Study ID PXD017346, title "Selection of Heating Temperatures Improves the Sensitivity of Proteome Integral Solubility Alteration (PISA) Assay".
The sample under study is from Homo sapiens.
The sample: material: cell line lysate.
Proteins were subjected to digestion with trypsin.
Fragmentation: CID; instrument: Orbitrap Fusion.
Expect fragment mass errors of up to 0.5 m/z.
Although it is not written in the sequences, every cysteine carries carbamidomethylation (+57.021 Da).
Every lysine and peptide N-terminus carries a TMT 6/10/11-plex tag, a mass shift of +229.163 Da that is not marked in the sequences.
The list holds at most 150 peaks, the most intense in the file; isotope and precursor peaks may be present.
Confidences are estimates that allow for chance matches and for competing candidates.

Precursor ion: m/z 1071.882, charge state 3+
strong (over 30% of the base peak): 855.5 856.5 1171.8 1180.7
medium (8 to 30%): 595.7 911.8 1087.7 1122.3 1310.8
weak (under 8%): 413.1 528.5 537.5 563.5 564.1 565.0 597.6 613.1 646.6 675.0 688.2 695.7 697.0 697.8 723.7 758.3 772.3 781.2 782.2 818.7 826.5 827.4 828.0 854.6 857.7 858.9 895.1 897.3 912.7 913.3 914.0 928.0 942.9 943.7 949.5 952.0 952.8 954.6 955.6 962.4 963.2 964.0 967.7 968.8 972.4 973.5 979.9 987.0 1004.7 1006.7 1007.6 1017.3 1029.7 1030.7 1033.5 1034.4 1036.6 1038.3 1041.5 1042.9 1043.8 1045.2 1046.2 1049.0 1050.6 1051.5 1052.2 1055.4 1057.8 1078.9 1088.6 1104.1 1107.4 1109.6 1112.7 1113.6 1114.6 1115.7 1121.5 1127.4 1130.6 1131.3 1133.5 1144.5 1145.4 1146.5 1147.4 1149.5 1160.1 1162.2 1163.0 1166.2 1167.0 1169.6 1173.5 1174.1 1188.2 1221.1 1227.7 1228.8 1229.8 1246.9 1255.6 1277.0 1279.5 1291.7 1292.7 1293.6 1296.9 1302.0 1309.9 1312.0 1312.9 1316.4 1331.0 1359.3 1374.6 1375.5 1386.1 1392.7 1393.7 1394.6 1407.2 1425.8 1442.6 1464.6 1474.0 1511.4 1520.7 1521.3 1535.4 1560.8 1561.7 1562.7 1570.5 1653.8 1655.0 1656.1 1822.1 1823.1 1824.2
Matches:
1. HEEEAFTAFTPAPEDSLASVPYPPLLR (confident, 99%)
PTMs: only the fixed ones | Formula: C145[13C]4H222N33[15N]O45 | Intensity explained: 22% | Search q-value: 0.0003 | Protein: Small ribosomal subunit protein mS34 (MRPS34, P82930) | Residues: 145-171 | Measured neutral mass: 3212.624 Da
Fragment matches: y5 at 595.7 | y7 +PY at 855.5 | y8 +V at 954.6 | y9 +S at 1041.5 | y12 +SLA at 1312.9 | y17 at 1822.1 | y17²⁺ at 911.8 | y18²⁺ +T at 962.4 | b9 at 1291.7 | b10 +T at 1392.7 | b10²⁺ at 697.0 | b12 +PA at 1560.8 | b12²⁺ at 781.2 | b17²⁺ at 1051.5 | b10 iso1 at 1393.7